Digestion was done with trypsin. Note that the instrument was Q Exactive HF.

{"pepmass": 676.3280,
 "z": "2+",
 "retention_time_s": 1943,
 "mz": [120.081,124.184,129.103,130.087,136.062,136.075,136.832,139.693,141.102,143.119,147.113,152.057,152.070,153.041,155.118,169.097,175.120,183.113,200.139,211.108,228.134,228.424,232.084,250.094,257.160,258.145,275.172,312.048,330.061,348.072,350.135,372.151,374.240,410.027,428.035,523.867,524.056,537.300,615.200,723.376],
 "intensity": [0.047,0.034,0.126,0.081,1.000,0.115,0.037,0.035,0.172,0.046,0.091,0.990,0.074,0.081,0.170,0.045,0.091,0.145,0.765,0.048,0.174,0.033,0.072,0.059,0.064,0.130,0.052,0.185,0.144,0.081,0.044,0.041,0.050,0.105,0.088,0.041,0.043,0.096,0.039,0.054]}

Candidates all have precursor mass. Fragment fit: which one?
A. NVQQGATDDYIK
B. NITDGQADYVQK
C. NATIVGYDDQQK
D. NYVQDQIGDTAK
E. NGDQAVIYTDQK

B: NITDGQADYVQK. Matched b and y ions stand at 1 for A, 6 for B, 2 for C, 1 for D and 2 for E.

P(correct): 99%
Fragment annotation:
129.103 → y1-H2O
130.087 → y1-NH3
136.075 → imm. Y
147.113 → y1
200.139 → a2
211.108 → b2-NH3
228.134 → b2
257.160 → y2-H2O
258.145 → y2-NH3
275.172 → y2
350.135 → int ADY
372.151 → int DGQA
374.240 → y3
537.300 → y4
723.376 → y6